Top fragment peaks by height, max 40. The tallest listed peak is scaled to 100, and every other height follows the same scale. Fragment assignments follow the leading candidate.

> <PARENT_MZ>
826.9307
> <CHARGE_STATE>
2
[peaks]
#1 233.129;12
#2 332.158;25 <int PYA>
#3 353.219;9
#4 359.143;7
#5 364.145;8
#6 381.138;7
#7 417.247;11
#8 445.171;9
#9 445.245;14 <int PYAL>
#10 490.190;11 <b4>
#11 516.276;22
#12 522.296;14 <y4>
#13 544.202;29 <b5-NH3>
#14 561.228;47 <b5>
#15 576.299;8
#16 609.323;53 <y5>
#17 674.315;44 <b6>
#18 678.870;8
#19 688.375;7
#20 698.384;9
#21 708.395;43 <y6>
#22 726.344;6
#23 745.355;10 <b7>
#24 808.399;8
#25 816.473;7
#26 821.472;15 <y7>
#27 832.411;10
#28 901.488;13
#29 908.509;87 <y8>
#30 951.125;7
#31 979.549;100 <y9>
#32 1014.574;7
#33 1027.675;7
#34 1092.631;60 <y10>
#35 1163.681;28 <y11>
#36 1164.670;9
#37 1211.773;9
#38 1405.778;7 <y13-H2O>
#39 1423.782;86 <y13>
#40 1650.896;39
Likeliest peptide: NDPYALASLVSFEVK
Assignment confidence: confident
Theoretical neutral mass: 1651.8457 Da; Precursor mass error: +0.7 ppm; Matched intensity: 74%; Backbone bonds with an ion: 9 of 14; Protein match: Integrin alpha-8 (ITGA8, P53708); Taxon: Homo sapiens; Observed mass: 1651.847 Da; Order not fixed by the main ion series: N1-D2, P3-Y4, F12-K15

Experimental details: The sample comes from Homo sapiens. The study examines how metabolic syndrome relates to restenosis after stenting in peripheral arterial disease, profiling the proteome and lysine 2-hydroxyisobutyrylation (Khib) in human femoral artery tissue. Whole-proteome and Khib-modified peptide analyses were performed on restenotic vessels from patients with and without metabolic syndrome. The digest was prepared with trypsin. Instrument for these spectra: timsTOF Pro. Fragment peaks have been charge-reduced to 1+ wherever their charge could be determined.